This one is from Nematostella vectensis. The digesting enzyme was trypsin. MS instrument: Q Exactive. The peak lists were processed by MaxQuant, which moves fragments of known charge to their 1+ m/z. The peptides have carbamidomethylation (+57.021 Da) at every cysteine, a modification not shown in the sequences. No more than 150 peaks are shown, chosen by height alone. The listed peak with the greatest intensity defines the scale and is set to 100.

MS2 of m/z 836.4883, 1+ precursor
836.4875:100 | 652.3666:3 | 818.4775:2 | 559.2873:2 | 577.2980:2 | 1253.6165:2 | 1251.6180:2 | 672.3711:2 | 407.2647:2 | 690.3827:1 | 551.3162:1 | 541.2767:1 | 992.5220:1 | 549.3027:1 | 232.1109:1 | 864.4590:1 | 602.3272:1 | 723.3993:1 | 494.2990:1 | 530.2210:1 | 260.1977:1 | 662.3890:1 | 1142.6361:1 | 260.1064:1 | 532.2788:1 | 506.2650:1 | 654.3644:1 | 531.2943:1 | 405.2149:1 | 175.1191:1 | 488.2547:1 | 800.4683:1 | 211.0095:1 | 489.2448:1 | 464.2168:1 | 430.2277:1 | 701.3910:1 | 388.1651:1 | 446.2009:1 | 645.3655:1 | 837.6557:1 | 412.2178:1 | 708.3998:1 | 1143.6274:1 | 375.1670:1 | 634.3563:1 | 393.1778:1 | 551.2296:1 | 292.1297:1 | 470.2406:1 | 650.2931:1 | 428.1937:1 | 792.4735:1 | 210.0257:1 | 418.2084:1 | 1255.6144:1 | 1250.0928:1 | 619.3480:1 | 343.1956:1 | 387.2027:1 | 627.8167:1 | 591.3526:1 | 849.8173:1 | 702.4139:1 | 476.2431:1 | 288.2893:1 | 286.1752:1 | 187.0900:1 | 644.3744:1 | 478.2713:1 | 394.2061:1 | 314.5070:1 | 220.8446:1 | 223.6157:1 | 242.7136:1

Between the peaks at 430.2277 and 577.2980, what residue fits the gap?
That is a gap of 147.0703, so it matches phenylalanine (F) (residue mass 147.0684).

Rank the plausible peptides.
IATGSFLK, probability 99%

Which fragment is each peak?
ion	m/z
y2	260.1977
b3	286.1752
int GSF	292.1297
b4	343.1956
int TGSF	393.1778
int GSFL	405.2149
y3	407.2647
b5-H2O	412.2178
b5	430.2277
y4	494.2990
a6	549.3027
y5	551.3162
b6-H2O	559.2873
b6	577.2980
y6-H2O	634.3563
y6	652.3666
a7	662.3890
b7-H2O	672.3711
b7	690.3827
y7	723.3993
parent-H2O	818.4775
parent	836.4875

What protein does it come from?
PurE domain-containing protein (NEMVEDRAFT_v1g142804, A7T273), residues 101 to 108.

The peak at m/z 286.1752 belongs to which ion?
m/z 286.1752 is b3: the first 3 residues (IAT), charge 1+.

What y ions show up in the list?
y2, y3, y4, y5, y6 and y7.

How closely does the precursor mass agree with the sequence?
Taking 836.4876 as the calculated m/z, the error equals +0.8 ppm.